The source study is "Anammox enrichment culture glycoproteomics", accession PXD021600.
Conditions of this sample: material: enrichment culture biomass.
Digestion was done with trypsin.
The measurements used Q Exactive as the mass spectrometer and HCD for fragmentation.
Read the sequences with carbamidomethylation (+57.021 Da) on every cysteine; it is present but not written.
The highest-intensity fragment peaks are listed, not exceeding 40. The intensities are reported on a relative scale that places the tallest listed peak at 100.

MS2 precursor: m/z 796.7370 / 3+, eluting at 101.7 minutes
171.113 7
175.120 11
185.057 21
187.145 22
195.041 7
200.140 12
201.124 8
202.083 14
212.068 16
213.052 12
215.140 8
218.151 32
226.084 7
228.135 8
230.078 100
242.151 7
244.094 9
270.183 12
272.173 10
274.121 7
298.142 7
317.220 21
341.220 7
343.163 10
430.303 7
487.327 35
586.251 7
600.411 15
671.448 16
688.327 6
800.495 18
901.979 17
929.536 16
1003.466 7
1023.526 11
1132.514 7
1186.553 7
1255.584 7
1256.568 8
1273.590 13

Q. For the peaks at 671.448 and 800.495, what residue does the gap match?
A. Between the peaks lies a gap of 129.047, matching glutamate (E), for which the residue mass is 129.043.

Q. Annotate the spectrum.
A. 218.151 y2 +AK | 317.220 y3 +V | 430.303 y4 +L | 487.327 y5 +G | 600.411 y6 +I | 671.448 y7 +A | 800.495 y8 +E | 929.536 y9 +E | 901.979 y16 2+ | 1023.526 y18 2+ +NE | 230.078 b2 +DN | 343.163 b3 +I | 586.251 b5 +NE | 1186.553 b10 | 1273.590 b11 +S | 200.140 y2-H2O | 201.124 y2-NH3 | 212.068 b2-H2O | 213.052 b2-NH3 | 1255.584 b11-H2O | 1256.568 b11-NH3 | 202.083 a2 | 171.113 int. IG | 226.084 int. NE-H2O | 228.135 int. NI | 242.151 int. AIG | 244.094 int. NE | 270.183 int. GLV | 274.121 int. SW | 341.220 int. GLVA

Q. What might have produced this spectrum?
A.
  DNINEPFREASWEEAIGLVAK: almost certain

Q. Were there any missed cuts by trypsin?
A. 1, after R8.